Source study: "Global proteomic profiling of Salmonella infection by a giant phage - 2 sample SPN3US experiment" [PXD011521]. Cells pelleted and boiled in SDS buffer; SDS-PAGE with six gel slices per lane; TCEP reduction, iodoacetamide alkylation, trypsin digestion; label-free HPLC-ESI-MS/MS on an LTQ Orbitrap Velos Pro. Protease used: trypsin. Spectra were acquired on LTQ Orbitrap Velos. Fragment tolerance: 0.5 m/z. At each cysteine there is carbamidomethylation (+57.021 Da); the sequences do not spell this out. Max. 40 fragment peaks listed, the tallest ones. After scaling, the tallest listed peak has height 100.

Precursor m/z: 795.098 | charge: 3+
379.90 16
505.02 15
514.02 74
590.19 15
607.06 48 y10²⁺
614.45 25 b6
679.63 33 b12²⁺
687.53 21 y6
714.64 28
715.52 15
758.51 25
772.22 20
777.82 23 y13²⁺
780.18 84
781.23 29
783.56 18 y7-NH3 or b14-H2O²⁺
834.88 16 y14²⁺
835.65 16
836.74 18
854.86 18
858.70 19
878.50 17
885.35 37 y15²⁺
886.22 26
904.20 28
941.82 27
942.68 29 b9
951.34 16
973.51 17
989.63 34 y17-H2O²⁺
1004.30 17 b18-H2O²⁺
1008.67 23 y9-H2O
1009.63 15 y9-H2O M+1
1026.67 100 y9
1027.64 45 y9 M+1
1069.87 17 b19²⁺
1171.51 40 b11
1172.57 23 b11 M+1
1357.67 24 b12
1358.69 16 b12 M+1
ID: ATSQLLTNLTQWPELNTLLAR - good, 90%
Mods: none | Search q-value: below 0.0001 | Order taken from the database: A1-L6, T10-Q11, P13-L15, N16-L19, A20-R21